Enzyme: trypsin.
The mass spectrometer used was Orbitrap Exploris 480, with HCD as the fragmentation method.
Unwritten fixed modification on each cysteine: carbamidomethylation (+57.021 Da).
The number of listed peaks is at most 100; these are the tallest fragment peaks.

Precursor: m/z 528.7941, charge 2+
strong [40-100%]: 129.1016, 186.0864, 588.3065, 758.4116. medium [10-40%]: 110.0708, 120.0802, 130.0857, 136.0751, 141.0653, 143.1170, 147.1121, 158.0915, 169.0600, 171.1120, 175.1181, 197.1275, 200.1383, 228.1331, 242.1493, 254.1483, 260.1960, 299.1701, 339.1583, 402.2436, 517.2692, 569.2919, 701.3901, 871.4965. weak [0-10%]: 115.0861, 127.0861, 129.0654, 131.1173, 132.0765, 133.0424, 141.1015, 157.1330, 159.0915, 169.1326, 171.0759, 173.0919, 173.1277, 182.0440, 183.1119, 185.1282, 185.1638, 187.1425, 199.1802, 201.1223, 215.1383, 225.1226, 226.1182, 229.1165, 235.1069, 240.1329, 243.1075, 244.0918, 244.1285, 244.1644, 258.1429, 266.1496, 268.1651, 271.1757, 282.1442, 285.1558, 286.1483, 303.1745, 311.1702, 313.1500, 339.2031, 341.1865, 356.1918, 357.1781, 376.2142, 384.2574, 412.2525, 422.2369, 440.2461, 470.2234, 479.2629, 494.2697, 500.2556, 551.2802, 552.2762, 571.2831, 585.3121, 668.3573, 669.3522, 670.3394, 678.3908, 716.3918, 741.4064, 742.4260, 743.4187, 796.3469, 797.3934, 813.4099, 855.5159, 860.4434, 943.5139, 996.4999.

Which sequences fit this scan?
1) ANIGIADVQR - 0.99

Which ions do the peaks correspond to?
mz,ion
158.09,a2
169.06,b2-NH3
175.12,y1
186.09,b2
242.15,internal GIA
271.18,a3
282.14,b3-NH3
285.16,internal NIG
286.15,y2-NH3
299.17,b3
303.17,y2
356.19,b4
357.18,internal GIAD
402.24,y3
517.27,y4
571.28,y5-NH3
588.31,y5
701.39,y6
758.41,y7
871.50,y8

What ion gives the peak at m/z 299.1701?
The identity of the m/z 299.1701 peak is b3: the first 3 residues (ANI), charge 1+.